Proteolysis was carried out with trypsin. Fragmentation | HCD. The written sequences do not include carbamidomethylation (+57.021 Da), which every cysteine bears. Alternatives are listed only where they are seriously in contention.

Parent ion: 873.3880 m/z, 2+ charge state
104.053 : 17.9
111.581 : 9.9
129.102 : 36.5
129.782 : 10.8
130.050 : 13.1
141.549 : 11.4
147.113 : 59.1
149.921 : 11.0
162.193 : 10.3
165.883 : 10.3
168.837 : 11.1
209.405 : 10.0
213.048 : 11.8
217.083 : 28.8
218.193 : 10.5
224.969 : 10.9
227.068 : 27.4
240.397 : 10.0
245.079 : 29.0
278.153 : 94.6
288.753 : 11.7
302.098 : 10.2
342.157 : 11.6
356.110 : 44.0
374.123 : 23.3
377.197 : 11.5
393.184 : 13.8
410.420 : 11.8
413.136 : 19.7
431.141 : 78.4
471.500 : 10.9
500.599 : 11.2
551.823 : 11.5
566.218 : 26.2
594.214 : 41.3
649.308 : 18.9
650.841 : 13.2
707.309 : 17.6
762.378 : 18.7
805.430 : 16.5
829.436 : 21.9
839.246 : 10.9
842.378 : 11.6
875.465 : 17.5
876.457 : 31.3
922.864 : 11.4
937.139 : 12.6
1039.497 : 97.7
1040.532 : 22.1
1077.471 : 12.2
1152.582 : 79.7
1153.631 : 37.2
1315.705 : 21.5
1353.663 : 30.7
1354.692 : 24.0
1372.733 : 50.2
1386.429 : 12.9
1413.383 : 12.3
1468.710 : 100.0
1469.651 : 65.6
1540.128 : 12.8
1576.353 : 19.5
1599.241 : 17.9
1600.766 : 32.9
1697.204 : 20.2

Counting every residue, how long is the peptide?
Its length is 15 residues.

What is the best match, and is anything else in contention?
1. [+42.0106]-DSEGYIYARGAQDMK | 0.99

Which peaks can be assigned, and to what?
mz,ion
1039.497,y9
278.153,y2
1152.582,y10
431.141,b4
147.113,y1
356.110,b3-H2O
594.214,b5
129.102,y1-H2O
245.079,b2
217.083,a2
227.068,b2-H2O
374.123,b3
413.136,b4-H2O
649.308,y6
104.053,imm M
393.184,y3
130.050,a1

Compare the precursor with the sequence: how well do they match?
Expected m/z 873.3936; deviation -6.4 ppm.

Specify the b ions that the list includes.
b2, b3, b4 and b5.

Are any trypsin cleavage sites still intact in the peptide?
1: after R9.